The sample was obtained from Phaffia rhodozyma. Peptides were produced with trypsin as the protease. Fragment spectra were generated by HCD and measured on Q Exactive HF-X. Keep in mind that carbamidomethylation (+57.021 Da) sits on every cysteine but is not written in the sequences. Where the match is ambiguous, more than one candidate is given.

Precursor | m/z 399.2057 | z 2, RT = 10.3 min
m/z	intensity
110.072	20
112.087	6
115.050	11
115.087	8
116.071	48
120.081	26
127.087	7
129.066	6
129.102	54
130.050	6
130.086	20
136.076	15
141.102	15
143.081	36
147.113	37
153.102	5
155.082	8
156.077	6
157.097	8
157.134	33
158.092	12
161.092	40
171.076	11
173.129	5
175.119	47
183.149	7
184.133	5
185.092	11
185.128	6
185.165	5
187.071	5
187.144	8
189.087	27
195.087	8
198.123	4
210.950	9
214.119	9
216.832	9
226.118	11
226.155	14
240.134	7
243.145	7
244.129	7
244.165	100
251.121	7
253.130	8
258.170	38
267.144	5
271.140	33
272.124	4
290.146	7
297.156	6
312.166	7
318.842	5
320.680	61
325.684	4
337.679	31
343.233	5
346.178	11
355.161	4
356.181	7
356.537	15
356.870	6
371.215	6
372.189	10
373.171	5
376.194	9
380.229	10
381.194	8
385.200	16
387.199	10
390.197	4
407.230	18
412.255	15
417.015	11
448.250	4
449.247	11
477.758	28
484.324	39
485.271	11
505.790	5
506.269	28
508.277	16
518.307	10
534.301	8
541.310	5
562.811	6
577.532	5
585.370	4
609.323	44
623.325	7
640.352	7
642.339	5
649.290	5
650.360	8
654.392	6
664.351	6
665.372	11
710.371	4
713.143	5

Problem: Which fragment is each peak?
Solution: y1 147.113, y2 244.165, y3 407.230, y4 508.277, y5 609.323, y6 710.371, b2 189.087, y1-H2O 129.102, y1-NH3 130.086, y2-H2O 226.155, b2-H2O 171.076, b3-H2O 272.124, b4-H2O 373.171, a2 161.092, prec-H2O^2 390.197, imm Y 136.076

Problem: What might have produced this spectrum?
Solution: STTTYPK
Reliability: very high

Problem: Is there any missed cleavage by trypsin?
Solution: No, none.

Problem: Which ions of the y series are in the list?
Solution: y1, y2, y3, y4, y5 and y6.